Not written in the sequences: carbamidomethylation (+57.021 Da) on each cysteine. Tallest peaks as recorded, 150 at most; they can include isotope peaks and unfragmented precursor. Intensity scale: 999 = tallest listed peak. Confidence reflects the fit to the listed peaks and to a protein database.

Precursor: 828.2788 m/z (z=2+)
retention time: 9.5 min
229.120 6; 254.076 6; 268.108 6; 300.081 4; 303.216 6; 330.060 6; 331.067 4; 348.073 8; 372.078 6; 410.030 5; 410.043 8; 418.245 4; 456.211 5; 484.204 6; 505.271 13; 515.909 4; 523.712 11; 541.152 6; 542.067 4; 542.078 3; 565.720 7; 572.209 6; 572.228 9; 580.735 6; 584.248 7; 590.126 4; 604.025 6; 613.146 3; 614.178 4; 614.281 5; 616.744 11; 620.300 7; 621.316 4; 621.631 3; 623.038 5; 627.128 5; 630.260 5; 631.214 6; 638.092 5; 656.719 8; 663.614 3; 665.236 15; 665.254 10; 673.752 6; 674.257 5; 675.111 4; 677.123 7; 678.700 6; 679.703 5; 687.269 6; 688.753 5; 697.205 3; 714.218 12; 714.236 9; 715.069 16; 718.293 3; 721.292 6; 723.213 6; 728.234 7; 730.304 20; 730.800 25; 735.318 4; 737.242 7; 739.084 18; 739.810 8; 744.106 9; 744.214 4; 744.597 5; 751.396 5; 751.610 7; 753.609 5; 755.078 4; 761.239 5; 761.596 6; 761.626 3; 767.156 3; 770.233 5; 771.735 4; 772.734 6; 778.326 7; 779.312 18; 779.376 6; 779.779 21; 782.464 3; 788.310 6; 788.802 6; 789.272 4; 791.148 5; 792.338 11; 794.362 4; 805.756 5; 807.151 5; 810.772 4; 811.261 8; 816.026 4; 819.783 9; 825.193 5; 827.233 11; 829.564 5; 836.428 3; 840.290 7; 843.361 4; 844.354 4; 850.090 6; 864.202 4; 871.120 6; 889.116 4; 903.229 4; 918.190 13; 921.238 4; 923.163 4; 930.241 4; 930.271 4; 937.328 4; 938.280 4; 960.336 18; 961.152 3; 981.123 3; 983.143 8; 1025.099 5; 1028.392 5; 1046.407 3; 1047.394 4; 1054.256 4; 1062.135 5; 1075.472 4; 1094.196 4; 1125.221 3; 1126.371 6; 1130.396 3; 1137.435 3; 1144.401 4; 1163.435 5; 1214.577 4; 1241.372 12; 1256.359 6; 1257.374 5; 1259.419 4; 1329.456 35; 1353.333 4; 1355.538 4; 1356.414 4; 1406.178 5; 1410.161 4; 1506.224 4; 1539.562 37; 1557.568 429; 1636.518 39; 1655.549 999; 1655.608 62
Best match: LDADS(ph)DS(ph)GDDSDKR (confidence 0.85); something unlisted (confidence 0.15)
Modified residues: phosphorylation on S5 and phosphorylation on S7
Chemical formula: C56H92N18O36P2
Theoretical neutral mass: 1654.5397 Da
Error: +2.0 ppm
Explained intensity: 47%
Bonds covered: 11 of 13
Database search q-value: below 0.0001
Identified fragments:
y2	303.216
y3	418.245
y4	505.271
y5	620.300
y6	735.318
y7	792.338
y10	1241.372
y11	1356.414
y11(2+)	678.700
y12(2+)	714.218
y13(2+)	771.735
b2	229.120
b6	697.205
b7	864.202
b8	921.238
b12	1353.333
y6-17	718.293
y10-98(2+)	572.209
y12-98	1329.456
y12-98(2+)	665.236
b5-98	484.204
b8-18	903.229
b9-98	938.280
precursor	1655.549

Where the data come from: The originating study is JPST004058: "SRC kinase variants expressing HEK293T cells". Material from Homo sapiens was analysed. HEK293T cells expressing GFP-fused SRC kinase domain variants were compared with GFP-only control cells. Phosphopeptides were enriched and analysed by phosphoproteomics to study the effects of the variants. Conditions of this sample: strain: HEK293T; material: cell lysate; extract: TiO2 phosphopeptide enrichment; genotype: GFP only (control). The protein sample was treated with trypsin for digestion.